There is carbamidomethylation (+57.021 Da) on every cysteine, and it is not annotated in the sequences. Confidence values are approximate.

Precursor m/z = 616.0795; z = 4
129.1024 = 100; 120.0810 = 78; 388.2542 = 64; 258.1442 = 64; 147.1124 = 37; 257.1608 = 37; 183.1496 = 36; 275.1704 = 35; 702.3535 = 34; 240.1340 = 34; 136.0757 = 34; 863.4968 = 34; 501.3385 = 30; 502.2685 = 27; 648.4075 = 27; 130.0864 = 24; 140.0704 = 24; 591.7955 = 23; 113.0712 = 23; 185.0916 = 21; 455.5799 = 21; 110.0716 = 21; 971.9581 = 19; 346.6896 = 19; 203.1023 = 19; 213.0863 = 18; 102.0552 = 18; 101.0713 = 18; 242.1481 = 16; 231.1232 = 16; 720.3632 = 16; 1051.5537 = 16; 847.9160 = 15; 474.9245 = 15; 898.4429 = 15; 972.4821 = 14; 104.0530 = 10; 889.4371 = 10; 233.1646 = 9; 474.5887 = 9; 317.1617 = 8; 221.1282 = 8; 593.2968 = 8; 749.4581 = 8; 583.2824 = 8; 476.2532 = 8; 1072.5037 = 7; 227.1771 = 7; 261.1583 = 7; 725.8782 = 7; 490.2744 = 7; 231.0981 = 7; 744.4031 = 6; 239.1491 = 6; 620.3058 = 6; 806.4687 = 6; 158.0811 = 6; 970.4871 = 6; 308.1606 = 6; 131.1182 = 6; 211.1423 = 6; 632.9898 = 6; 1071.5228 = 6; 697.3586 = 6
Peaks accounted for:
| m/z | ion |
|---|---|
| 101.0713 | imm(Q) |
| 102.0552 | a1 |
| 104.0530 | imm(M) |
| 110.0716 | imm(H) |
| 120.0810 | imm(F) |
| 129.1024 | y1-18 |
| 130.0864 | y1-17 |
| 136.0757 | imm(Y) |
| 147.1124 | y1 |
| 183.1496 | PI-28 internal |
| 203.1023 | a2 |
| 211.1423 | PI internal |
| 213.0863 | b2-18 |
| 227.1771 | II internal |
| 231.0981 | b2 |
| 233.1646 | FI-28 internal |
| 242.1481 | IQ internal |
| 257.1608 | y2-18 |
| 258.1442 | y2-17 |
| 261.1583 | FI internal |
| 275.1704 | y2 |
| 388.2542 | y3 |
| 501.3385 | y4 |
| 591.7955 | b10-18(2+) |
| 648.4075 | y5 |
| 697.3586 | b12-17(2+) |
| 720.3632 | b6-18 |
| 744.4031 | y20(3+) |
| 749.4581 | y6 |
| 806.4687 | y7 |
| 847.9160 | b16-18(2+) |
| 863.4968 | y8 |
| 898.4429 | b17-18(2+) |
| 1051.5537 | y10 |
| 1072.5037 | b9 |
Suggested sequence: ETLEKHYGNKPIGMGGTFIIQK, 0.99
Theoretical neutral mass: 2460.2835 Da | Intensity explained: 69% | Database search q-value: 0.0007 | Protein match: Ester hydrolase C11orf54 (C11orf54, Q9H0W9) | Position in protein: 190-211 | Species: Homo sapiens | Measured neutral mass: 2460.289 Da

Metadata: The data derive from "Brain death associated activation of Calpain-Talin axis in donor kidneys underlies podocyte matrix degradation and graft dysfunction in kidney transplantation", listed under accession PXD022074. Sample organism: Homo sapiens. Experimental condition: run type: fraction series; material: kidney cortex biopsy, pooled; fraction: gel slice 16. Digest: trypsin. These spectra were measured on Q Exactive HF.